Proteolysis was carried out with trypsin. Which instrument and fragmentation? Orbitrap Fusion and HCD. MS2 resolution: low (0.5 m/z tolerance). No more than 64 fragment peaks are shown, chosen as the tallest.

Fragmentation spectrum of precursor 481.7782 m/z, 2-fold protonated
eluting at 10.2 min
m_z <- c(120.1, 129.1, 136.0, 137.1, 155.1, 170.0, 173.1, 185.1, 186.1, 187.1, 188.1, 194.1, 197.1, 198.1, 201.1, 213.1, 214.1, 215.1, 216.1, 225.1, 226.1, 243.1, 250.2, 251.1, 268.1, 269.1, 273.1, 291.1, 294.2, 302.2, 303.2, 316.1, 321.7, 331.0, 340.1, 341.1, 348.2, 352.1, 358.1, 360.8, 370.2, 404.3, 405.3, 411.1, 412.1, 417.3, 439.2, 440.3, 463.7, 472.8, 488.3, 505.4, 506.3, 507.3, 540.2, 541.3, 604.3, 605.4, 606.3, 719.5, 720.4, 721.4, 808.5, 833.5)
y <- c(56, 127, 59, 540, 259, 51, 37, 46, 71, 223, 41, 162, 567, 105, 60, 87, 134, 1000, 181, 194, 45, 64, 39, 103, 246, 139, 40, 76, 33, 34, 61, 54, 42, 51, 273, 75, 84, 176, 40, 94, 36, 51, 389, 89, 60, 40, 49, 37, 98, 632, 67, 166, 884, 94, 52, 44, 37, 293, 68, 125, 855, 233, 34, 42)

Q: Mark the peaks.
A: 155.1 y1+ +K[+8.0142] | 291.1 y2+ +K[+8.0142] | 348.2 y3+ +G | 405.3 y4+ +G | 506.3 y5+ +T | 605.4 y6+ +V | 303.2 y6++ | 720.4 y7+ +D | 360.8 y7++ | 833.5 y8+ +I | 417.3 y8++ | 243.1 b2+ +EI | 358.1 b3+ +D | 808.5 b8+ | 137.1 y1-H2O+ | 488.3 y5-H2O+ | 225.1 b2-H2O+ | 340.1 b3-H2O+ | 439.2 b4-H2O+ | 540.2 b5-H2O+ | 215.1 a2+ | 472.8 parent-H2O++ | 507.3 y5+ isotope | 606.3 y6+ isotope | 721.4 y7+ isotope

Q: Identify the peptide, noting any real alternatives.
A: EIDVTGGK[+8.0142]K[+8.0142], 99%